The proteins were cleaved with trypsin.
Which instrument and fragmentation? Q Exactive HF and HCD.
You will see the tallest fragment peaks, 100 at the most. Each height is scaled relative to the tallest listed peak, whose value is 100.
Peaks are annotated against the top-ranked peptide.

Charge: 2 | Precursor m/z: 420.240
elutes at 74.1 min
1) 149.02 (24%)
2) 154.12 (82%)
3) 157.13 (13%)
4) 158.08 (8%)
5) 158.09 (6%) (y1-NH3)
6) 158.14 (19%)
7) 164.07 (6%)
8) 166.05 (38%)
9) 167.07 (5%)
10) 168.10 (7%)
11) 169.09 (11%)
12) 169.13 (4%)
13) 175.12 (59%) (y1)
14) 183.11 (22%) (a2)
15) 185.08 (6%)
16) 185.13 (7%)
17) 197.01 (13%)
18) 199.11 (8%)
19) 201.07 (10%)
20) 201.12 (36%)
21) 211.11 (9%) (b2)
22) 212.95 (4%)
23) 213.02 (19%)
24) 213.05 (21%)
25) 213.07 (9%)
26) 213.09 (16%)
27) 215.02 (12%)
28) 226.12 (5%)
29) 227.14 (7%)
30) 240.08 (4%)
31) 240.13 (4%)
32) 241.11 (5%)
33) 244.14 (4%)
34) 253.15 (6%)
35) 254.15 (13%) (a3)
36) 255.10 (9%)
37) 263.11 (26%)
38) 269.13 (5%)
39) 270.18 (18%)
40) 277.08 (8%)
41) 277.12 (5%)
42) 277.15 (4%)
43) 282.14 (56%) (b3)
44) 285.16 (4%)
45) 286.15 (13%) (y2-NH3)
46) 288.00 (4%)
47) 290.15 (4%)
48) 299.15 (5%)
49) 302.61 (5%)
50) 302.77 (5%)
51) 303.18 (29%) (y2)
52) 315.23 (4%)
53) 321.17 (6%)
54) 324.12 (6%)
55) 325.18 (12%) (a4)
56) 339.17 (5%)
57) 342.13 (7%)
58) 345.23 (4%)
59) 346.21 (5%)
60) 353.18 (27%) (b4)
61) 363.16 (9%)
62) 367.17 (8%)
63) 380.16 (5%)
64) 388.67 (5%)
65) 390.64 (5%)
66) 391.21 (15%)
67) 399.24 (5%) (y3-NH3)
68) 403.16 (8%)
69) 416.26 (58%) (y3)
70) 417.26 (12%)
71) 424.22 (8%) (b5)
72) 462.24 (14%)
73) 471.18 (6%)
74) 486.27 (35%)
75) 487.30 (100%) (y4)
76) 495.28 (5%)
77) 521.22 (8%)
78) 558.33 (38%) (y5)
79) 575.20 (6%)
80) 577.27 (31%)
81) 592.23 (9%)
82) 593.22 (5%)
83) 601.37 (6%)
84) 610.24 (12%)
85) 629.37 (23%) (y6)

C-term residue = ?
Arginine (R).

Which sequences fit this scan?
(pyro)-QVAAALQR
Chance of being right: 99%

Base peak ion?
It is y4 at m/z 487.30: the last 4 residues (ALQR), charge 1+.

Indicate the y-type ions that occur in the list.
y1, y2, y3, y4, y5 and y6.